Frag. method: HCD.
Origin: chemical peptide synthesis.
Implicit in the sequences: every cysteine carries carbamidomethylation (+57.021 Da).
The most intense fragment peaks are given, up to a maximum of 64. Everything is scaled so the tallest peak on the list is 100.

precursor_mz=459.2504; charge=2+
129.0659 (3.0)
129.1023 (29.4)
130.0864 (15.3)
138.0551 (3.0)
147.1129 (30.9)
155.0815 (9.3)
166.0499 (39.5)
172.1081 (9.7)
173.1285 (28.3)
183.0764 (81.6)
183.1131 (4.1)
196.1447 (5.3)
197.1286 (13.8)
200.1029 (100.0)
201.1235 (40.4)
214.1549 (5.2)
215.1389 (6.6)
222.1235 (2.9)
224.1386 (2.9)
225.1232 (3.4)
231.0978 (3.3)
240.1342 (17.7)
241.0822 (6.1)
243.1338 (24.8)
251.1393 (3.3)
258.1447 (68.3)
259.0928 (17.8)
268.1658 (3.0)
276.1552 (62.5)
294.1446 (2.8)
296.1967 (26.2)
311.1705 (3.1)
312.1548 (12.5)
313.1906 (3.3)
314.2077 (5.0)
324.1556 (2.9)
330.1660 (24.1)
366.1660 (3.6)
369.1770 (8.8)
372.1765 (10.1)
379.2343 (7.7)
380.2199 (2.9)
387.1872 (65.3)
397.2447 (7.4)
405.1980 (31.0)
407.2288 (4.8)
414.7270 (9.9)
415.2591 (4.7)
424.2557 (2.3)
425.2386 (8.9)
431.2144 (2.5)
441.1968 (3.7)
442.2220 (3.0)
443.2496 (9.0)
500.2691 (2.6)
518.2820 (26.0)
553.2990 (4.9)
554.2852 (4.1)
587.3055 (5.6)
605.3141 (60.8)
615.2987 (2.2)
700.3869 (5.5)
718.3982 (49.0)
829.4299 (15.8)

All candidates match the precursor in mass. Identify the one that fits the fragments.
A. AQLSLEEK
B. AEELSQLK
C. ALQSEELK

AQLSLEEK, choice A.

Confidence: near certain, 99%
Peaks accounted for: y1-H2O (129.1023); y1-NH3 (130.0864); y1 (147.1129); a2 (172.1081); internal LS-CO (173.1285); b2-NH3 (183.0764); internal LS-H2O (183.1131); b2 (200.1029); internal LS (201.1235); internal LE-CO (215.1389); internal LE-H2O (225.1232); internal EE-CO (231.0978); internal EE-H2O (241.0822); internal LE (243.1338); y2-H2O (258.1447); internal EE (259.0928); y2 (276.1552); internal LSL-H2O (296.1967); internal SLE-H2O (312.1548); b3 (313.1906); internal LSL (314.2077); internal SLE (330.1660); internal LEE (372.1765); y3-H2O (387.1872); y3 (405.1980); y7-H2O^2 (414.7270); internal LSLE (443.2496); y4-H2O (500.2691); y4 (518.2820); y5-H2O (587.3055); y5 (605.3141); y6-H2O (700.3869); y6 (718.3982); y7-NH3 (829.4299)